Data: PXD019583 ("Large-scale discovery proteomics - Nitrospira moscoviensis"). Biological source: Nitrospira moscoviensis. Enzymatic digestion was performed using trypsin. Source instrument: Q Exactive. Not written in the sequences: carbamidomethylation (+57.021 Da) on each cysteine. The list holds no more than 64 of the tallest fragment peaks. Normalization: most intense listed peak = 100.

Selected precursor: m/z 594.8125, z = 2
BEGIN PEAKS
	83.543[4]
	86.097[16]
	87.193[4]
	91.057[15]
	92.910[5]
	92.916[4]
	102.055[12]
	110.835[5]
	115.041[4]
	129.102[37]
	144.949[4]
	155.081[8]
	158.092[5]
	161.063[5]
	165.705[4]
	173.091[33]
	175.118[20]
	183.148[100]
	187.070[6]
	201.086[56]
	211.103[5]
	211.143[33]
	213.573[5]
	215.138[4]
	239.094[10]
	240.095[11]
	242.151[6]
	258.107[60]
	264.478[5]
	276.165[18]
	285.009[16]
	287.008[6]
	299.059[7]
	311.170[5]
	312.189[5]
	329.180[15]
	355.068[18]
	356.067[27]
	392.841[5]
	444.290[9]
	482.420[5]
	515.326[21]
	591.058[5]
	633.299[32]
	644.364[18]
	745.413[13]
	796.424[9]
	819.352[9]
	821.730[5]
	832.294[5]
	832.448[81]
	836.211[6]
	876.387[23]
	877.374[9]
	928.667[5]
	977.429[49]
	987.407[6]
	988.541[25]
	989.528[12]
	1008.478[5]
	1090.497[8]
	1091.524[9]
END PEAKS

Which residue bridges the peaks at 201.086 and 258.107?
A difference of 57.021 is observed; it matches glycine (G), residue mass 57.021.

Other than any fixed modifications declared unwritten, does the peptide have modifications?
Modifications to report: none.

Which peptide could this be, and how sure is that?
* AEGVSTEAAVVR, 99%

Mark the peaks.
102.055 imm. E; 158.092 y1-NH3; 173.091 a2; 175.118 y1; 201.086 b2; 240.095 b3-H2O; 242.151 internal-AAV; 258.107 b3; 444.290 y4; 515.326 y5; 644.364 y6; 745.413 y7; 832.448 y8; 988.541 y10

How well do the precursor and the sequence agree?
Calculated m/z: 594.8146; error: -3.5 ppm.